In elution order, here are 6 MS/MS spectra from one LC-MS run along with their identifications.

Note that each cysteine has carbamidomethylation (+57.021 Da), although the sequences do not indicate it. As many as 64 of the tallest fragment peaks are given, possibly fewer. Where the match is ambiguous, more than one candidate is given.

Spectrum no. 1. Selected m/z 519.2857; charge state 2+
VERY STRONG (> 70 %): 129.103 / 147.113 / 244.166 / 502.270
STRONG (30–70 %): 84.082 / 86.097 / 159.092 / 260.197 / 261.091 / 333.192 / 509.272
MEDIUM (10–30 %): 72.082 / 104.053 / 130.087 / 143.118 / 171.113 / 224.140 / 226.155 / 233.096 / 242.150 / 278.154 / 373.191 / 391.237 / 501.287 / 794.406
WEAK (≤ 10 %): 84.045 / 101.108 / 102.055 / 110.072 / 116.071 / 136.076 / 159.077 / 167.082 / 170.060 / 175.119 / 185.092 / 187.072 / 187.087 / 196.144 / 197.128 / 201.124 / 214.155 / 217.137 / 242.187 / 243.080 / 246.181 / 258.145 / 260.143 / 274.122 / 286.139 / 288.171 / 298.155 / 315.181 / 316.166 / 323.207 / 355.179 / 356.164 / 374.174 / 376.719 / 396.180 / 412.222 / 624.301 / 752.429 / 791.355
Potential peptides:
1. AVDPPKADPK | 90%
PTMs: none | Molecular formula: C46H76N12O15 | Calculated monoisotopic mass: 1036.5553 Da | Matched intensity: 49% | Taxon: Mus musculus | Order not fixed by the main ion series: A1-V2, P4-D8
Assignments: {"72.08": "imm(V)", "84.08": "imm(K-NH3)", "101.11": "imm(K)", "129.10": "y1-H2O", "130.09": "y1-NH3", "143.12": "a2", "147.11": "y1", "171.11": "b2", "226.16": "y2-H2O", "244.17": "y2", "258.15": "a3", "286.14": "b3", "323.21": "internal PPK", "376.72": "y7^2", "412.22": "y4-H2O", "509.27": "internal PPKAD", "752.43": "y7", "794.41": "b8"}

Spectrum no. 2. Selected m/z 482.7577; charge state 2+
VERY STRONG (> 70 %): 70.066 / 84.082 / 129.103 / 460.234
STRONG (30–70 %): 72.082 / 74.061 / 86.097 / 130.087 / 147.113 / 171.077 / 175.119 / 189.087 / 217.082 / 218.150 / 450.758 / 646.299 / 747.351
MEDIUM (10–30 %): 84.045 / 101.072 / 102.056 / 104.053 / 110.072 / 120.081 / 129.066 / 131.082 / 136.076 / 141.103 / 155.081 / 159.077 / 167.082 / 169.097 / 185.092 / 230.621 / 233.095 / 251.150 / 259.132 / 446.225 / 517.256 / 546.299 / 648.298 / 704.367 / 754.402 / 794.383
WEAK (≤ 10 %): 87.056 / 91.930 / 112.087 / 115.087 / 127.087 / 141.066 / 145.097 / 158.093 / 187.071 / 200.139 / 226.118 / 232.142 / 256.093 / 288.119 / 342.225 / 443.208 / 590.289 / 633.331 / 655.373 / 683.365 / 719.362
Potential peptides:
1. NRVM(ox)MVAK | 95%
PTMs: oxidation on M4 | Molecular formula: C39H73N13O11S2 | Calculated monoisotopic mass: 963.4994 Da | Matched intensity: 35% | Taxon: Mus musculus | Order not fixed by the main ion series: N1-M4
Assignments: {"72.08": "imm(V)", "84.08": "imm(K-NH3)", "87.06": "a1", "104.05": "imm(M)", "112.09": "imm(R-NH3)", "129.10": "y1-H2O", "130.09": "y1-NH3", "147.11": "y1", "200.14": "y2-H2O", "218.15": "y2", "259.13": "b4^2", "342.23": "a3", "450.76": "p-CH4SO^2", "517.26": "b4", "648.30": "b5", "683.37": "b6-CH4SO", "754.40": "b7-CH4SO"}

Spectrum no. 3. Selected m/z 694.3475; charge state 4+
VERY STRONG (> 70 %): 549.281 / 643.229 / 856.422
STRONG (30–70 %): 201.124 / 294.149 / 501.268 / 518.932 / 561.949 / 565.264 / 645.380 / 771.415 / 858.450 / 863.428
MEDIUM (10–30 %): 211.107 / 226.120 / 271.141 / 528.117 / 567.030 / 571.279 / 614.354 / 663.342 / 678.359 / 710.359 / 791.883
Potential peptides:
1. RPQPSGSKEDKDGSLEVTGQLGDVM(ox)K | 90%
PTMs: oxidation on M25 | Molecular formula: C114H192N34O44S | Calculated monoisotopic mass: 2773.3552 Da | Matched intensity: 57% | Taxon: Mus musculus | Order not fixed by the main ion series: R1-S7, K8-L15, V17-T18, G19-Q20, G22-V24, M25-K26
Assignments: {"201.12": "internal SL", "226.12": "internal PQ", "294.15": "y2", "501.27": "y5-CH4SO", "549.28": "b5-NH3", "565.26": "y5", "571.28": "b16^3", "614.35": "y6-CH4SO", "678.36": "y6", "710.36": "b7", "791.88": "b15^2", "856.42": "b16^2", "863.43": "y8"}

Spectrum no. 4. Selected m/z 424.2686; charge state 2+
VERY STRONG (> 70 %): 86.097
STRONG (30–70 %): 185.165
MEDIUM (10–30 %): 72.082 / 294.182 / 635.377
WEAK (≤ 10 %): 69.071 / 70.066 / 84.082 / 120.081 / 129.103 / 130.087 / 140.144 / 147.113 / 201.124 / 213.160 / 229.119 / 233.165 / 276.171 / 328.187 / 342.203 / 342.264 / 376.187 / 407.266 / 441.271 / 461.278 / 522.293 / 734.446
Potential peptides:
1. IVLDFLK | 85%
2. IVLDLFK | 10%
PTMs: none | Molecular formula: C42H70N8O10 | Calculated monoisotopic mass: 846.5215 Da | Matched intensity: 86% | Taxon: Mus musculus | Order not fixed by the main ion series: F5-L6
Assignments for the first candidate: {"72.08": "imm(V)", "84.08": "imm(K-NH3)", "86.10": "imm(L/I)", "120.08": "imm(F)", "129.10": "y1-H2O", "130.09": "y1-NH3", "147.11": "y1", "185.17": "a2", "201.12": "internal LD-CO", "213.16": "b2", "229.12": "internal LD", "328.19": "internal VLD", "376.19": "internal LDF", "407.27": "y3", "441.27": "b4", "522.29": "y4", "635.38": "y5", "734.45": "y6"}

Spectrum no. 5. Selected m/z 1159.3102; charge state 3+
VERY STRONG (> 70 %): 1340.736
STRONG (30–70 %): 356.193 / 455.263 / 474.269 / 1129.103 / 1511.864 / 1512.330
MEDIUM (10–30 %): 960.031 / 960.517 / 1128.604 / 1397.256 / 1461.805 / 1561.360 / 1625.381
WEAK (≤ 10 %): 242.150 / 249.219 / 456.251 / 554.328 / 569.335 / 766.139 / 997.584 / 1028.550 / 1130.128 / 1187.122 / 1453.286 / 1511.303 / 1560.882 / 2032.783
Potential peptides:
1. NIQVVELPIVDSLHPRPPYLPLAVPEDLADR | 90%
PTMs: none | Molecular formula: C159H255N41O46 | Calculated monoisotopic mass: 3474.8875 Da | Matched intensity: 66% | Taxon: Mus musculus | Order not fixed by the main ion series: N1-Q3, P8-D11, S12-L13, P15-D27, L28-R31
Assignments: {"242.15": "internal IQ", "356.19": "b3", "455.26": "b4", "456.25": "y4-H2O", "474.27": "y4", "554.33": "b5", "960.03": "y17^2", "1028.55": "y18^2", "1128.60": "y20^2", "1129.10": "y20^2 M+1", "1340.74": "y24^2", "1397.26": "y25^2", "1453.29": "y26-NH3^2", "1461.81": "y26^2", "1511.30": "y27^2", "1560.88": "y28^2"}

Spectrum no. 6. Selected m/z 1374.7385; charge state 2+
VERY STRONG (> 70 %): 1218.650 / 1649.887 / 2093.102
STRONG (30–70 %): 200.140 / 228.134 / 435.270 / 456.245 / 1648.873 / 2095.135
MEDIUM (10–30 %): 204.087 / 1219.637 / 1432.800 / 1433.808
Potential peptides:
1. NILDLSPFTVTDLTPMEIVVDIFR | 90%
PTMs: none | Molecular formula: C126H202N28O38S | Calculated monoisotopic mass: 2747.4456 Da | Matched intensity: 84% | Taxon: Mus musculus | Order not fixed by the main ion series: N1-I2, L3-D4, L5-S6, P7-V10, T11-D12, L13-T14, P15-D21, I22-R24
Assignments: {"200.14": "a2", "228.13": "b2", "435.27": "y3", "456.25": "b4", "1218.65": "y10", "1432.80": "y12", "1433.81": "y12 M+1", "1648.87": "y14", "1649.89": "y14 M+1", "2093.10": "y18"}

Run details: In terms of species, the sample is from Mus musculus. The study asks how glucose availability shapes the cargo of extracellular vesicles released by gastric cancer cells. GAN-KP mouse gastric cancer cells were cultured in normal glucose, high glucose or long-term high glucose (a model of chronic diabetes), and EVs from the conditioned media were profiled by proteomics and transcriptomics. The sample: strain: GAN-KP gastric cancer cells; material: extracellular vesicles from conditioned medium. The proteins were cleaved with trypsin. Analysis was carried out on Q Exactive.